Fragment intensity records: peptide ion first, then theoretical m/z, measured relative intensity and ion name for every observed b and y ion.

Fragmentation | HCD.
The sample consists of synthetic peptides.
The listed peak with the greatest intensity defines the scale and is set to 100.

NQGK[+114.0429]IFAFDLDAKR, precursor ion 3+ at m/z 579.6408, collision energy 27
175.1190 7 y1
187.6292 2 y3(2+)
243.1088 28 b2
245.1426 2 y4(2+)
300.1302 2 b3
301.6847 14 y5(2+)
303.2139 3 y2
359.1981 9 y6(2+)
374.2510 12 y3
401.7140 1 b6(2+)
432.7323 18 y7(2+)
437.2325 2 b7(2+)
468.2509 14 y8(2+)
489.2780 24 y4
541.7851 21 y9(2+)
598.3271 26 y10(2+)
602.3621 23 y5
655.3522 7 b5
717.3890 40 y6
719.3961 15 y11(2+)
747.9068 100 y12(2+)
802.4206 4 b6
811.9361 8 y13(2+)
864.4574 32 y7
873.4577 8 b7
935.4945 22 y8
1020.5261 2 b8
1082.5629 17 y9
1135.5531 2 b9
1195.6470 7 y10

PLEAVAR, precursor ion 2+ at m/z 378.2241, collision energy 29
175.1190 14 y1
211.1441 18 b2
246.1561 4 y2
340.1867 4 b3
345.2245 6 y3
411.2238 2 b4
416.2616 34 y4
545.3042 100 y5
658.3882 72 y6

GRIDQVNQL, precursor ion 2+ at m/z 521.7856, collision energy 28
132.1019 13 y1
260.1605 14 y2
285.6534 8 b5(2+)
327.2139 2 b3
335.1876 13 b6(2+)
374.2034 11 y3
392.2090 19 b7(2+)
442.2408 20 b4
456.2383 42 b8(2+)
570.2994 74 b5
669.3679 100 b6
783.4108 74 b7
911.4694 23 b8

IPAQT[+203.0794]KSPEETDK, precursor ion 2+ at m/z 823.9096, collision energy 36
147.1128 25 y1
211.1441 28 b2
262.1397 25 y2
282.1812 13 b3
363.1874 32 y3
410.2398 26 b4
492.2300 21 y4
621.2726 3 y5
718.3254 79 y6
805.3574 100 y7
933.4524 41 y8

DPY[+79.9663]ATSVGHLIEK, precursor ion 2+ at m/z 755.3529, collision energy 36
147.1128 75 y1
213.0870 79 b2
276.1554 77 y2
389.2395 76 y3
456.1166 57 b3
502.3235 74 y4
504.6948 99 b9(2+)
527.1537 93 b4
561.2368 28 b10(2+)
628.2014 33 b5
639.3824 44 y5
696.4039 100 y6
697.8394 72 y12(2+)
795.4723 38 y7
871.3234 33 b8
882.5043 96 y8
983.5520 89 y9
1008.3823 25 b9
1054.5891 88 y10
1121.4663 9 b10
1297.6188 28 y11

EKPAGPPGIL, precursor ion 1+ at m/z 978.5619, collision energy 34
258.1448 3 b2
355.1976 9 b3
399.2602 16 y4
426.2347 3 b4
483.2562 3 b5
496.3130 100 y5
553.3344 18 y6
580.3090 2 b6
624.3715 1 y7
721.4243 33 y8
847.4672 5 b9
849.5193 4 y9

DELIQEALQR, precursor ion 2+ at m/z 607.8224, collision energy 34
175.1190 20 y1
245.0768 100 b2
303.1775 9 y2
358.1609 49 b3
372.7036 3 y6(2+)
416.2616 9 y3
429.2456 2 y7(2+)
471.2449 5 b4
487.2987 23 y4
616.3413 35 y5
744.3999 99 y6
857.4839 37 y7
970.5680 10 y8

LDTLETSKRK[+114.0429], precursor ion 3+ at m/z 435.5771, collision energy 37
229.1183 17 b2
261.1557 6 y1
330.1660 4 b3
367.2194 11 y5(2+)
417.2568 13 y2
431.7407 13 y6(2+)
488.2827 16 y7(2+)
538.8066 7 y8(2+)
545.3518 12 y3
596.3200 9 y9(2+)
632.3839 44 y4
733.4315 99 y5
862.4741 100 y6
975.5582 17 y7

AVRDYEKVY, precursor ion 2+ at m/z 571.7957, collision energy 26
171.1128 5 b2
182.0812 8 y1
281.1496 19 y2
409.2445 3 y3
431.7245 19 b7(2+)
442.2408 4 b4
481.2587 100 b8(2+)
605.3042 3 b5
701.3505 2 y5
734.3468 29 b6
862.4418 47 b7
961.5101 4 b8
972.4785 2 y7

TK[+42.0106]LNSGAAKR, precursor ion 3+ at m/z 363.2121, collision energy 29
175.1190 55 y1
187.6292 9 y3(2+)
223.1477 9 y4(2+)
251.6584 14 y5(2+)
272.1605 51 b2
293.6634 2 b5(2+)
295.1745 28 y6(2+)
303.2139 22 y2
352.1959 36 y7(2+)
374.2510 62 y3
385.2445 16 b3
408.7379 32 y8(2+)
445.2881 44 y4
493.7907 11 y9(2+)
499.2875 10 b4
502.3096 67 y5
589.3416 100 y6
643.3409 3 b6
703.3846 72 y7
816.4686 10 y8

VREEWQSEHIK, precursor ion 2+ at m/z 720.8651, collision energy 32
147.1128 9 y1
256.1768 3 b2
260.1969 16 y2
397.2558 15 y3
414.7036 2 b6(2+)
458.2196 2 b7(2+)
514.2620 8 b4
526.2984 3 y4
591.2703 100 b9(2+)
613.3304 5 y5
647.8124 18 b10(2+)
700.3413 4 b5
741.3890 2 y6
828.3999 8 b6
915.4319 8 b7
927.4683 4 y7
1044.4745 64 b8
1056.5109 2 y8
1181.5334 22 b9
1185.5535 2 y9
1294.6174 2 b10